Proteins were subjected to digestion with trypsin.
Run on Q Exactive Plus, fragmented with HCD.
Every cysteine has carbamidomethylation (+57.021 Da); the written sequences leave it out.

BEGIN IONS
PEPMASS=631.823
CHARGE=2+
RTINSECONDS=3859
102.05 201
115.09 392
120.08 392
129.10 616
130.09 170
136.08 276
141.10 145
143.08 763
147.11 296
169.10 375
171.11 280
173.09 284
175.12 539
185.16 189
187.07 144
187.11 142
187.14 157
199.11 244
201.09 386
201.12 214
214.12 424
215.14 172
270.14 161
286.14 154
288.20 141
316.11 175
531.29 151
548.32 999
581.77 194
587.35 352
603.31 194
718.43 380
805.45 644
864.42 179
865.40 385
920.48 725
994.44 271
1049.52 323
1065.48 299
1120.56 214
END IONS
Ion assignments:
y1 175.12
y4 548.32
y7 805.45
y8 920.48
y9 1049.52
y10 1120.56
b2 143.08
b3 214.12
y4-NH3 531.29
a2 115.09
int(GL) 171.11
int(AE-CO) 173.09
int(AE) 201.09
int(AED) 316.11
imm E 102.05
imm Y 136.08
ID: AAAEDSGLPLYR (99%)
Modifications: none; Calculated monoisotopic mass: 1261.6303 Da; Matched intensity: 53%; Bonds covered: 6 of 11; Neutral mass: 1261.631 Da; Residues the ladder does not order: S6-L8, P9-Y11